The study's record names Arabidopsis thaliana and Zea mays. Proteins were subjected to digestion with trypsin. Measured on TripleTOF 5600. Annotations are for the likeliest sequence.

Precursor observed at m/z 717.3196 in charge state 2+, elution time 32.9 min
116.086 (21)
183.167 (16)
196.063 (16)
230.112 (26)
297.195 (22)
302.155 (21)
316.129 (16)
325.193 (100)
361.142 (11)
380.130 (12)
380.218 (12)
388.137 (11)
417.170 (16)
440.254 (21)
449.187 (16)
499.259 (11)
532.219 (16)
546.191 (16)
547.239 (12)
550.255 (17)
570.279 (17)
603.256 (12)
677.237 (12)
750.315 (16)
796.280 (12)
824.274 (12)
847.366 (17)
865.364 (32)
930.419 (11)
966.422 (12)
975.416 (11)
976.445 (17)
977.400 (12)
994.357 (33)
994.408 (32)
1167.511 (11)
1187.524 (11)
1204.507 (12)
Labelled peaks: 230.112: y2 +NP, 440.254: y4 +PL, 302.155: b3 +AVM, 449.187: b4 +M(ox), 550.255: b5 +T, 750.315: b7 +AE, 865.364: b8 +D, 994.408: b9 +E, 1204.507: b11 +PL, 325.193: y3-H2O, 532.219: b5-H2O, 603.256: b6-H2O, 847.366: b8-H2O, 380.130: int. MM(ox)T, 417.170: int. TAED
Best candidate: AVMM(ox)TAEDEPLNP, 75% or AVM(ox)MTAEDEPLNP, 25%
Precursor neutral mass: 1432.625 Da